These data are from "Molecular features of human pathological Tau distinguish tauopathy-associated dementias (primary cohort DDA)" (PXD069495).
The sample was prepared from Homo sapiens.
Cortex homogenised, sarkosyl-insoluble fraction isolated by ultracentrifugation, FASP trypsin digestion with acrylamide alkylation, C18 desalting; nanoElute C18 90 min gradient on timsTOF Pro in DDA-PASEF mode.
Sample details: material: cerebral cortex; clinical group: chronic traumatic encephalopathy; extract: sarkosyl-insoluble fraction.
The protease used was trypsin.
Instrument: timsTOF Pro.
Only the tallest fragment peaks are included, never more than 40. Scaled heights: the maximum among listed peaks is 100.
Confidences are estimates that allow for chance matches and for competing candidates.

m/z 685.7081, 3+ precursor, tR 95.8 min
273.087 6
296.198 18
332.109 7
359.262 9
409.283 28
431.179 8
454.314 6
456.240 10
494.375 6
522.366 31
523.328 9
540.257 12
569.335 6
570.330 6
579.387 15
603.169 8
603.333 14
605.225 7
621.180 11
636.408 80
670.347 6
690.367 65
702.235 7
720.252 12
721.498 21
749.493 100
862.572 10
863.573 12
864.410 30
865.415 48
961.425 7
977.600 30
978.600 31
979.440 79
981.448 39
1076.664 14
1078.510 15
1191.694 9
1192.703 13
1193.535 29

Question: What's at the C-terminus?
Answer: K (lysine).

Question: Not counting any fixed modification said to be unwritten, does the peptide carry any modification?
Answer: Yes, specifically propionamide on C13.

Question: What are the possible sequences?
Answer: LPVVIGGLLDVDC[Propionamide]SEDVIK
Chance of being right: 0.99
Other candidates: -

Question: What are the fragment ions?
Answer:
PVV internal 296.198
SED internal 332.109
y3 359.262
b4 409.283
SEDV internal 431.179
b5 522.366
b6 579.387
y5 603.333
b7 636.408
y6 690.367
a8 721.498
b8 749.493
b9 862.572
y7 864.410
y8-H2O 961.425
b10 977.600
b10 13C 978.600
y8 979.440
b11 1076.664
y9 1078.510
b12 1191.694
b12 13C 1192.703
y10 1193.535

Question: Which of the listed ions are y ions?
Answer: y3, y5, y6, y7, y8, y9 and y10.

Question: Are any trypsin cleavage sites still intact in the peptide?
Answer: None were missed.

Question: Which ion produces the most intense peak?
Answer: The ion at m/z 749.493 is b8, corresponding to the first 8 residues (LPVVIGGL), charge 1+.